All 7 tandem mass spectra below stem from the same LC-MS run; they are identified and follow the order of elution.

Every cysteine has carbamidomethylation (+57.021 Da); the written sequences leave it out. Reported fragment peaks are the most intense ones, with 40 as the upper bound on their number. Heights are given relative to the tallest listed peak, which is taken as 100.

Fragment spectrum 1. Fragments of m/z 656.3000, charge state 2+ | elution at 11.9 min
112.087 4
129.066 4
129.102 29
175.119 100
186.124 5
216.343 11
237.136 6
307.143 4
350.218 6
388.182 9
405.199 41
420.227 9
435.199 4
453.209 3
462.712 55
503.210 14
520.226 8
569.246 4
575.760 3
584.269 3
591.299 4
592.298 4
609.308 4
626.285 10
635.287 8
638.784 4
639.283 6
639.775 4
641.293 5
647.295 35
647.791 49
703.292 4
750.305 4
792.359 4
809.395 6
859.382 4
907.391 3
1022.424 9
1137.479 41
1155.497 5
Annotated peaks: y1 175.12, y3 453.21, y4 609.31, y6 809.40, y6++ 405.20, y7++ 462.71, y8++ 520.23, y9++ 584.27, b4 388.18, b5 503.21, b7 703.29, b8 859.38, b10 1137.48, b10++ 569.25, y3-H2O 435.20, y4-H2O 591.30, y6-NH3 792.36, y7-NH3 907.39, y8-NH3 1022.42, y9-NH3++ 575.76, prec-H2O++ 647.30, prec-NH3++ 647.79, internal GK 186.12, immonium R-NH3 112.09
Leading candidate: SGKDDAERYDR (99%)
Modified residues: none
Mass error: +0.3 ppm
Share of listed intensity explained: 78%

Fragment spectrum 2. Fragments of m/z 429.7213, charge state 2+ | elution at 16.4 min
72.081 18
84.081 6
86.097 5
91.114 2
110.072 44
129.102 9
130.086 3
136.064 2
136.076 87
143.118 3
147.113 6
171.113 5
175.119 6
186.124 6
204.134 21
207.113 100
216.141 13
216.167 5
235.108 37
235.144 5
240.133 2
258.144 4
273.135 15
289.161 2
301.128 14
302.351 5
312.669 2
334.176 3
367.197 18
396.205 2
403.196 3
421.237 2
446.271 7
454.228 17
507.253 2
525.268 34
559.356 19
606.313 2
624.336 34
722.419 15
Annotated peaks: y1 147.11, y2 204.13, y3 367.20, y4 454.23, y5 525.27, y6 624.34, y6++ 312.67, b2 235.11, b3 334.18, y1-H2O 129.10, y1-NH3 130.09, y2-H2O 186.12, y5-H2O 507.25, a2 207.11, internal VA-CO 143.12, internal VA 171.11, internal VAS-H2O 240.13, internal VAS 258.14, immonium V 72.08, immonium K-NH3 84.08, immonium Y 136.08
Leading candidate: AYVASYGK (99%)
Modified residues: none
Mass error: -0.3 ppm
Share of listed intensity explained: 71%

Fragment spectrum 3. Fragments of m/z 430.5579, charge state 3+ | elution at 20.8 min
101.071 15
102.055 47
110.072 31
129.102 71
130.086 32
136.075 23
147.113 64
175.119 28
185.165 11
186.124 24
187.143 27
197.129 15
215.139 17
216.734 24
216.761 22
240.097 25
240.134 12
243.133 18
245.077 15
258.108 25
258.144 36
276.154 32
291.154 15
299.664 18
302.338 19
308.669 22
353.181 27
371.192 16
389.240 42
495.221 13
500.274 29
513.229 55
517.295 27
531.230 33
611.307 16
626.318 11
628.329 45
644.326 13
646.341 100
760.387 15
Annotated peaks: y1 147.11, y2 276.15, y3 389.24, y4 517.30, y5 646.34, b2 186.12, b6 644.33, y1-H2O 129.10, y1-NH3 130.09, y2-H2O 258.14, y4-NH3 500.27, y5-H2O 628.33, b5-H2O 513.23, b6-H2O 626.32, internal TI-CO 187.14, internal TI-H2O 197.13, internal TI 215.14, internal EQ-H2O 240.10, internal IE 243.13, internal DE 245.08, internal EQ 258.11, internal IEQ-H2O 353.18, internal IEQ 371.19, immonium Q 101.07, immonium E 102.06
Leading candidate: GKDETIEQLEK (99%)
Modified residues: none
Mass error: +0.6 ppm
Share of listed intensity explained: 73%

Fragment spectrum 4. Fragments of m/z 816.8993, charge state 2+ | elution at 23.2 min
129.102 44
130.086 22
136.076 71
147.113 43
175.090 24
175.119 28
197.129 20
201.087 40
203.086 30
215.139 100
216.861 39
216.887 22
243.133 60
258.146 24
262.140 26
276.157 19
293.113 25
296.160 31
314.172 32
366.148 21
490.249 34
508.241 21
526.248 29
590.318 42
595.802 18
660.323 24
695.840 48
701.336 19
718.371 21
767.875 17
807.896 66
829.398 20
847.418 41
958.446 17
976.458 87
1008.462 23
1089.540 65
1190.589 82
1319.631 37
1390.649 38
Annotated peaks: y1 147.11, y2 276.16, y5 590.32, y6 718.37, y7 847.42, y8 976.46, y9 1089.54, y10 1190.59, y10++ 595.80, y11 1319.63, y11++ 660.32, y12 1390.65, y12++ 695.84, b2 243.13, b3 314.17, y1-H2O 129.10, y1-NH3 130.09, y2-H2O 258.15, y6-NH3 701.34, y7-H2O 829.40, y8-H2O 958.45, b3-H2O 296.16, b5-H2O 526.25, a2 215.14, prec-H2O++ 807.90, internal AE 201.09
Leading candidate: ELAETLEEQGKEEK (99%)
Modified residues: none
Mass error: -3.0 ppm
Share of listed intensity explained: 73%

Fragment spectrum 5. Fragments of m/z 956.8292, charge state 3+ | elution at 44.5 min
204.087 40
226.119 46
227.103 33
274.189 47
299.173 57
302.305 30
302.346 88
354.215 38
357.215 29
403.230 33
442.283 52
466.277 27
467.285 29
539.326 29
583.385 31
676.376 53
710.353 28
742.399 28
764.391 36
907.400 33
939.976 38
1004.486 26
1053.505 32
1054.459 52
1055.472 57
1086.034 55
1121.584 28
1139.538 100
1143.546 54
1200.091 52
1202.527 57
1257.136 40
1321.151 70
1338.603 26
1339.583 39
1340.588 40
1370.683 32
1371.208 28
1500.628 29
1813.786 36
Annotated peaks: y6 764.39, y9 1139.54, y15++ 939.98, y17++ 1086.03, y18++ 1143.55, y19++ 1200.09, y21++ 1321.15, y22++ 1370.68, b3 357.22, b5 583.39
Leading candidate: KVELIDYEHLRPHVPYDEIEAFR (90%)
Modified residues: none
Mass error: +1.8 ppm
Share of listed intensity explained: 30%

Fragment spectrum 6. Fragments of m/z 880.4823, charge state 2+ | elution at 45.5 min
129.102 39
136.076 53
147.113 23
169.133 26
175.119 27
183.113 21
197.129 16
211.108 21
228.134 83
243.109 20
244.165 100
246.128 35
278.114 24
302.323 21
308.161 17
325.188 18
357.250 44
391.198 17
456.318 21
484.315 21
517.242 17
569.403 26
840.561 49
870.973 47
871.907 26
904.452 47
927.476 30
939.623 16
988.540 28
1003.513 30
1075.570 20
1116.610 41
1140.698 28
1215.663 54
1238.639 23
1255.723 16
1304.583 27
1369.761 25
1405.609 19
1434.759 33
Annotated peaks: y1 147.11, y2 244.17, y3 357.25, y4 456.32, y5 569.40, y8 840.56, y9 939.62, y11 1140.70, y12 1255.72, y13 1369.76, b2 228.13, b3 391.20, y1-H2O 129.10, b2-NH3 211.11, internal NY 278.11, immonium Y 136.08
Leading candidate: LNYNDSNVSAIIVLPK (99%)
Modified residues: none
Mass error: -0.9 ppm
Share of listed intensity explained: 47%

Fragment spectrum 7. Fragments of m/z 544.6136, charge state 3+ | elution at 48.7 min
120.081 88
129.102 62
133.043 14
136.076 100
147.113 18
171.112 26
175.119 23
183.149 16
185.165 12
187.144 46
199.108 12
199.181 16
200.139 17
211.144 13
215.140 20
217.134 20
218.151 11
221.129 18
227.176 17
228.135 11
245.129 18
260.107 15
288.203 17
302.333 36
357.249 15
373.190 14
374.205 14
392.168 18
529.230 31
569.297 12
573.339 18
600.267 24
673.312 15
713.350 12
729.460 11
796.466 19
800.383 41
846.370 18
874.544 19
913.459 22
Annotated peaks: y1 175.12, y3 392.17, y4 529.23, y5 600.27, y6 713.35, y7 800.38, y8 913.46, b2 199.11, y10-NH3++ 569.30, a2 171.11, internal MQL 373.19, immonium F 120.08, immonium C(cam) 133.04
Leading candidate: TPFMQLISLAHGCR picked at isotope +1 (90%)
Modified residues: only the fixed ones
Share of listed intensity explained: 35%

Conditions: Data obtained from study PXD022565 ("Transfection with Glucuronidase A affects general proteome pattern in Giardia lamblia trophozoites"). Sampled organism(s): Giardia duodenalis assemblage B. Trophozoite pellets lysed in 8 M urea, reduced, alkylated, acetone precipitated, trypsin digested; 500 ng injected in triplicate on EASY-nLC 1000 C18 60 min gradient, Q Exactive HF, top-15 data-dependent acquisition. The sample: strain: WBC6; material: trophozoites; genotype: wild type (untransfected); medium: modified TYI-S-33. For digestion, trypsin was used. These are HCD spectra acquired on Q Exactive HF.